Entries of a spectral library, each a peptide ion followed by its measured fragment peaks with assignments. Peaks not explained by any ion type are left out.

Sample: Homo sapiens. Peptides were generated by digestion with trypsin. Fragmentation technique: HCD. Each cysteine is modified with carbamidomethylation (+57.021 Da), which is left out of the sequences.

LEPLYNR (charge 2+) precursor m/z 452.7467
136.075,2 "Imm-Y"
175.118,5 "y1"
183.149,18 "int. PL-CO"
211.143,9 "int. PL"
215.138,40 "a2"
243.133,16 "b2"
272.135,2 "y2-NH3"
289.161,4 "y2"
331.684,57 "y5^2"
374.205,2 "int. PLY"
435.197,3 "y3-NH3"
488.252,1 "int. PLYN"
565.308,27 "y4"
645.333,5 "y5-NH3"
662.360,100 "y5"
773.391,2 "y6-H2O"
791.407,3 "y6"
Probability correct: 99%